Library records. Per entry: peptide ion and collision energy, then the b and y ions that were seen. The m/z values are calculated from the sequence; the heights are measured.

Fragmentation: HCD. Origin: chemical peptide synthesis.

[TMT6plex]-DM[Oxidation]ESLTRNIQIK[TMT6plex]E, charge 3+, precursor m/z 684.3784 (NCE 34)
780.451(20.0) y11++
746.461(40.0) y4
715.930(40.0) y10++
618.402(40.0) y3
505.318(60.0) y2
345.197(100.0) b1

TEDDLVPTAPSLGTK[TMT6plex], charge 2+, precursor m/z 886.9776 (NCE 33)
1199.720(6.0) y10
1100.651(100.0) y9
1003.599(5.0) y8
902.551(10.0) y7
831.514(59.0) y6
734.461(5.0) y5
673.304(2.0) b6
647.429(6.0) y4
574.235(11.0) b5
550.829(6.0) y9++
534.345(21.0) y3
477.323(7.0) y2
461.151(21.0) b4
376.276(14.0) y1
346.124(5.0) b3
231.098(10.0) b2

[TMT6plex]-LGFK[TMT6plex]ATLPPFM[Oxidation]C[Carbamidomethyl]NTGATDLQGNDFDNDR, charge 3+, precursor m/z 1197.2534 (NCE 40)
1537.651(7.0) y14
1480.630(3.0) y13
1409.593(7.0) y12
1308.545(9.0) y11
1193.518(37.0) y10
1189.771(41.0) b7
1080.434(5.0) y9
1076.687(60.0) b6
975.639(43.0) b5
952.375(24.0) y8
904.602(37.0) b4
895.354(6.0) y7
781.311(9.0) y6
765.976(5.0) b10++
666.284(52.0) y5
643.915(13.0) b8++
595.389(64.0) b7++
547.344(13.0) b3
538.847(100.0) b6++
519.216(10.0) y4
488.323(29.0) b5++
452.805(13.0) b4++
404.189(71.0) y3
400.276(13.0) b2
343.254(19.0) b1
290.146(7.0) y2
175.119(49.0) y1

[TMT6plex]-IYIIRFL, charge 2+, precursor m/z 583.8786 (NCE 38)
824.503(96.0) y6
732.486(43.0) b4
661.440(15.0) y5
619.402(100.0) b3
548.355(16.0) y4
518.331(13.0) b6++
506.318(81.0) b2
444.797(92.0) b5++
435.271(12.0) y3
343.254(47.0) b1
279.170(27.0) y2
132.102(8.0) y1

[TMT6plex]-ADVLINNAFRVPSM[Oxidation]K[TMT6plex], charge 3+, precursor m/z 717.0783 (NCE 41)
1187.662(4.0) b9
1040.594(6.0) b8
969.557(6.0) b7
887.480(1.0) b14++
855.514(10.0) b6
813.962(2.0) b13++
806.464(1.0) y5
770.446(1.0) b12++
741.471(26.0) b5
721.919(3.0) b11++
707.396(7.0) y4
672.385(22.0) b10++
628.387(58.0) b4
610.343(2.0) y3
523.311(4.0) y2
515.303(42.0) b3
416.234(100.0) b2
376.276(29.0) y1
354.202(4.0) y4++
301.207(23.0) b1
262.159(3.0) y2++

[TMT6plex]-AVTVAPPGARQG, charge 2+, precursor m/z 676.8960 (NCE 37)
1052.585(29.0) y11
993.593(3.0) b9
953.516(41.0) y10
922.556(2.0) b8
852.469(19.0) y9
768.482(3.0) b6
753.400(37.0) y8
682.363(75.0) y7
671.429(100.0) b5
639.380(3.0) b11++
600.392(57.0) b4
585.310(11.0) y6
575.351(21.0) b10++
501.323(52.0) b3
488.258(2.0) y5
431.236(2.0) y4
400.276(40.0) b2
360.199(4.0) y3
341.685(1.0) y7++
301.207(59.0) b1
204.098(3.0) y2

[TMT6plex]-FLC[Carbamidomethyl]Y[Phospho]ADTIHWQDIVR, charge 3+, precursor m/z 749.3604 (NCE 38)
1353.691(2.0) y11
1293.579(10.0) b8
1282.654(3.0) y10
1180.495(15.0) b7
1167.627(5.0) y9
1079.447(34.0) b6
1066.579(6.0) y8
964.420(9.0) b5
953.495(50.0) y7
930.405(9.0) b12++
893.383(15.0) b4
878.879(2.0) y13++
872.891(2.0) b11++
816.436(100.0) y6
808.862(2.0) b10++
715.823(11.0) b9++
650.353(25.0) b3
630.357(43.0) y5
584.317(5.0) y9++
533.793(3.0) y8++
502.298(15.0) y4
490.323(33.0) b2
477.251(58.0) y7++
408.722(1.0) y6++
387.271(41.0) y3
377.239(21.0) b1
274.187(7.0) y2
175.119(42.0) y1

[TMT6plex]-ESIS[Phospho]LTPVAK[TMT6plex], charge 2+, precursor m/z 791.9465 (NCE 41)
857.566(5.0) y6
744.482(12.0) y5
643.434(89.0) y4
559.329(26.0) b3
546.381(12.0) y3
447.313(77.0) y2
446.245(96.0) b2
376.276(76.0) y1
359.213(100.0) b1

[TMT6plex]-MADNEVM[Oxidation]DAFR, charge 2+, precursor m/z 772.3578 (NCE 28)
1369.597(2.0) b10
1222.528(3.0) b9
1183.505(6.0) y10
1151.491(16.0) b8
1112.468(3.0) y9
1036.464(2.0) b7
997.441(18.0) y8
889.429(16.0) b6
883.398(2.0) y7
790.360(31.0) b5
754.355(12.0) y6
661.318(8.0) b4
547.275(75.0) b3
508.251(6.0) y4
432.248(14.0) b2
393.224(100.0) y3
361.211(32.0) b1
322.187(5.0) y2
175.119(28.0) y1

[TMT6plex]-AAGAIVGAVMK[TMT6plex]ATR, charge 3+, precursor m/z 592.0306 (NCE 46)
1402.840(2.0) y12
1274.782(4.0) y10
1161.698(12.0) y9
1070.623(1.0) b10
1062.629(21.0) y8
1005.608(6.0) y7
939.582(3.0) b9
934.571(4.0) y6
840.514(9.0) b8
835.502(6.0) y5
800.486(3.0) b13++
769.477(14.0) b7
737.442(5.0) y13++
714.444(3.0) b11++
712.456(8.0) b6
704.462(3.0) y4
701.924(4.0) y12++
673.413(1.0) y11++
637.894(3.0) y10++
613.387(56.0) b5
581.352(6.0) y9++
531.818(4.0) y8++
503.307(2.0) y7++
500.303(100.0) b4
467.789(2.0) y6++
429.266(37.0) b3
418.255(3.0) y5++
372.244(17.0) b2
352.734(2.0) y4++
347.204(7.0) y3
301.207(36.0) b1
276.167(6.0) y2
175.119(43.0) y1

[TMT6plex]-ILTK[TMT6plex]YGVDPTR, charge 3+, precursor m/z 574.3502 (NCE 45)
1077.707(1.0) b5
807.400(2.0) y7
674.916(9.0) b8++
644.336(2.0) y6
617.402(2.0) b7++
567.868(10.0) b6++
557.386(6.0) b3
539.357(5.0) b5++
457.826(9.0) b4++
456.338(11.0) b2
373.219(100.0) y3
343.254(19.0) b1
276.167(3.0) y2
175.119(47.0) y1

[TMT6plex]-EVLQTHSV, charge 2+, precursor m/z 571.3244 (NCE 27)
937.530(3.3) b6
800.472(46.7) b5
699.424(26.7) b4
512.785(100.0) b7++
469.269(66.7) b6++
458.281(6.7) b2
443.225(10.0) y4
359.213(3.3) b1
342.177(20.0) y3
205.118(10.0) y2